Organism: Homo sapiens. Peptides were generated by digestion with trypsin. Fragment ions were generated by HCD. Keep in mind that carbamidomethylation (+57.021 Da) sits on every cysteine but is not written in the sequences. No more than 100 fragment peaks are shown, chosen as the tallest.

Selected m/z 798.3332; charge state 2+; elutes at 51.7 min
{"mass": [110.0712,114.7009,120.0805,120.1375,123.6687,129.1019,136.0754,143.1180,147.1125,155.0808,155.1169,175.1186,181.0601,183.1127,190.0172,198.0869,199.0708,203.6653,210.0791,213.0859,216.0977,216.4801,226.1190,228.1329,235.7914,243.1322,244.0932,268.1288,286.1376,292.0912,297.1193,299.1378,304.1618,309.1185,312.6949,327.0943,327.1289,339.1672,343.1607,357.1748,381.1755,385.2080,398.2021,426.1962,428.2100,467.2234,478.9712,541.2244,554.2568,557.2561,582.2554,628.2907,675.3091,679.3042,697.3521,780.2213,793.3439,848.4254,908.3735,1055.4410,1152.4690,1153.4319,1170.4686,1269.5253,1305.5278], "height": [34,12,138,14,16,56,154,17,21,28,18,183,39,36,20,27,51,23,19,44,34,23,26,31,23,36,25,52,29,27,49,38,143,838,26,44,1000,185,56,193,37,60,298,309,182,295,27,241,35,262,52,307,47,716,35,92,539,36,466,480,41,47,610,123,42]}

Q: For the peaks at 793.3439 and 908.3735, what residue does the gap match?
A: gap=115.0296; residue=aspartate (D); residue mass=115.0269

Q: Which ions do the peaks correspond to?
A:
y1: 175.1186
y2: 304.1618
y3: 467.2234
y4: 582.2554
y5: 679.3042
y6: 793.3439
y7: 908.3735
y8: 1055.4410
y9: 1170.4686
y10: 1269.5253
b2: 199.0708
b3: 327.1289
b4: 426.1962
b5: 541.2244
y9-17: 1153.4319
b2-18: 181.0601
b3-18: 309.1185
a3: 299.1378
a4: 398.2021
int SQ-18: 198.0869
int PD: 213.0859
int SQ: 216.0977
int QV: 228.1329
int QVD: 343.1607
immonium F: 120.0805
immonium Y: 136.0754

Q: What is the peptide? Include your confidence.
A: [-17.0265]-QSQVDFDNPDYER (confidence 0.99)